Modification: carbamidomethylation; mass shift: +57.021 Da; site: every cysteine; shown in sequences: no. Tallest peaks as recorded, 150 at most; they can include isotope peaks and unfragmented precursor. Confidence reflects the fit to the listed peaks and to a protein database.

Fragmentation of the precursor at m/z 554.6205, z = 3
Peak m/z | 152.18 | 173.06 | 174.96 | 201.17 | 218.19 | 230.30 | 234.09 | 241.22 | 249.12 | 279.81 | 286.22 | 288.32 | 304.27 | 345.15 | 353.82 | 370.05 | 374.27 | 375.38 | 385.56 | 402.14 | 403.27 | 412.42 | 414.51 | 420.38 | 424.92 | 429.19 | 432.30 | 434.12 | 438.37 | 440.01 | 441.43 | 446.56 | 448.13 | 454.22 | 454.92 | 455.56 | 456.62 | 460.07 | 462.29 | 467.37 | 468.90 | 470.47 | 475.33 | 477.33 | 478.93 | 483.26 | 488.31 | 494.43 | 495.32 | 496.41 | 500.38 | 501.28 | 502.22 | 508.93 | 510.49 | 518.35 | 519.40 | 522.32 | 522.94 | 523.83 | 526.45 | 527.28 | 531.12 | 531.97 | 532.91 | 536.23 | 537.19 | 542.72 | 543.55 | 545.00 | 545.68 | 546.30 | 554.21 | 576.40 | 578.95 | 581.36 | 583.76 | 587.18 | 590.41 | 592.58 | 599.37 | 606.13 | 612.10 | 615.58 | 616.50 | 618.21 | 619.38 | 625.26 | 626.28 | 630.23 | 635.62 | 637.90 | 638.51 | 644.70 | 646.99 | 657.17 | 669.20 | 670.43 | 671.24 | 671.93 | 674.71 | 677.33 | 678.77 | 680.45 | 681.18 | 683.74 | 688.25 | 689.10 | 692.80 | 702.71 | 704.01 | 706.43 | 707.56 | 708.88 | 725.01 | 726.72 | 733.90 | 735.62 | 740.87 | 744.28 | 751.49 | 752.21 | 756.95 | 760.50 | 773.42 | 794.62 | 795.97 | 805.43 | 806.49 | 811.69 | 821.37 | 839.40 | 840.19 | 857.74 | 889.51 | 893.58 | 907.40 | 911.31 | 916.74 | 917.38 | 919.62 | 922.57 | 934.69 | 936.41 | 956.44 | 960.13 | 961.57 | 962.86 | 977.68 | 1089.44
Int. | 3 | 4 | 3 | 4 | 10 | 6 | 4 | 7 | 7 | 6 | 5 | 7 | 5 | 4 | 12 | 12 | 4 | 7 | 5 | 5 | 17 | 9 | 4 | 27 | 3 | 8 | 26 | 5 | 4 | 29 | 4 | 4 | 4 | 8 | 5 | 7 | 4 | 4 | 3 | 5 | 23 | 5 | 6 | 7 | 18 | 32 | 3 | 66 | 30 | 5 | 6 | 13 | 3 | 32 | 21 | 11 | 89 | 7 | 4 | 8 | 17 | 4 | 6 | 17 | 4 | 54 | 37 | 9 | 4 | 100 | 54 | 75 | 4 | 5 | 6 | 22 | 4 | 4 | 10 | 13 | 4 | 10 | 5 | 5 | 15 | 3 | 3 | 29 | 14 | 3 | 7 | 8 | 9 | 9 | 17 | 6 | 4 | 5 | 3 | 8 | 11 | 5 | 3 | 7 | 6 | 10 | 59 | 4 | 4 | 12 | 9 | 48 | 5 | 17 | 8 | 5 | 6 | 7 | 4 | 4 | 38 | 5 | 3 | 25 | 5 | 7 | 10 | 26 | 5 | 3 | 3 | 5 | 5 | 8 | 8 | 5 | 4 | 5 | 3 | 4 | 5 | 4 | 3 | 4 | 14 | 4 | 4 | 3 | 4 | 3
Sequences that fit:
1) AAAGVLAATMVNCGSLR: firm
Calculated monoisotopic mass: 1660.8389 Da
Share of listed intensity explained: 34%
Cleavages seen: 13 of 16
Neutral mass: 1660.840 Da
Order not shown by the fragments: G4-V5, L16-R17
Assigned peaks:
288.32	y2
353.82	y6^2
370.05	b5
403.27	y7^2
420.38	b10-H2O^2
429.19	b10^2
432.30	y4
468.90	y8^2
478.93	b11^2
483.26	b6
519.40	y9^2
536.23	b12^2
590.41	y11^2
625.26	b8
626.28	b8 13C
644.70	b14^2
646.99	y12^2
688.25	b15^2
706.43	y6
707.56	y6 13C
725.01	y14^2
760.50	y15^2
795.97	y16^2
805.43	y7
806.49	y7 13C
936.41	y8
956.44	b11

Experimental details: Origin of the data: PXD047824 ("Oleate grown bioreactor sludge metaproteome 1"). The sample: organism: bioreactor sludge microbial community; material: anaerobic bioreactor sludge; treatment: oleate (C18:1); medium: oleate; extract: SDS-PAGE gel fraction, trypsin digest; method: nanoLC-MS/MS, LTQ-Orbitrap. Proteins were subjected to digestion with trypsin. Fragmented by CID. Fragment m/z values are accurate only to about 0.5.